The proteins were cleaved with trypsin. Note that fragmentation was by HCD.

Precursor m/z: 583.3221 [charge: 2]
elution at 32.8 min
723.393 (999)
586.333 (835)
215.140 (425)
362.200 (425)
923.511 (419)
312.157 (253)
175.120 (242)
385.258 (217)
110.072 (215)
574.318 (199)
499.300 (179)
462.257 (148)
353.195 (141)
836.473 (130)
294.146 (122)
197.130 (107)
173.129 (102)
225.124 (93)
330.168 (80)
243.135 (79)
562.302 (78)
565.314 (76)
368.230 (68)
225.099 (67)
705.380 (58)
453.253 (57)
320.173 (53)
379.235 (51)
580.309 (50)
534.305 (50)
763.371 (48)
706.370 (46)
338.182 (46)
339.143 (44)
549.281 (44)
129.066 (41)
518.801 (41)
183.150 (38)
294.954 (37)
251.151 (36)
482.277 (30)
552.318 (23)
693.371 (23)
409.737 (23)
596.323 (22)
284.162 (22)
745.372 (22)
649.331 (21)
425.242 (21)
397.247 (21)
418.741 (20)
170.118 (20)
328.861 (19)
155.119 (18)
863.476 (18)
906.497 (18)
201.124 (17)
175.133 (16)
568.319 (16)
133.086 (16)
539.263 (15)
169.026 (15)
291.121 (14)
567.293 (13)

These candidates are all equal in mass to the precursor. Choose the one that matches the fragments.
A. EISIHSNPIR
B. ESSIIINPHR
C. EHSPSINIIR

Answer: A, EISIHSNPIR. Matched ions (b and y): 14 for A, 2 for B and 2 for C.

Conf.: 90%
Lower-ranked matches: EISIHSNPLR [10%]
Annotation for the first candidate: 110.072 -> immonium H; 173.129 -> int IS-CO; 175.120 -> y(1); 201.124 -> int IS; 215.140 -> a(2); 225.099 -> int HS; 225.124 -> b(2)-H2O; 243.135 -> b(2); 251.151 -> int IH; 312.157 -> b(3)-H2O; 320.173 -> int SIH-H2O; 330.168 -> b(3); 338.182 -> int SIH; 339.143 -> int HSN; 353.195 -> y(6)-H2O²⁺; 362.200 -> y(6)²⁺; 368.230 -> y(3)-NH3; 385.258 -> y(3); 409.737 -> y(7)-H2O²⁺; 418.741 -> y(7)²⁺; 425.242 -> b(4)-H2O; 453.253 -> y(8)-H2O²⁺; 462.257 -> y(8)²⁺; 482.277 -> y(4)-NH3; 499.300 -> y(4); 518.801 -> y(9)²⁺; 552.318 -> a(5); 562.302 -> b(5)-H2O; 568.319 -> y(5)-H2O; 574.318 -> prec-H2O²⁺; 580.309 -> b(5); 586.333 -> y(5); 649.331 -> b(6)-H2O; 705.380 -> y(6)-H2O; 706.370 -> y(6)-NH3; 723.393 -> y(6); 763.371 -> b(7)-H2O; 836.473 -> y(7); 923.511 -> y(8)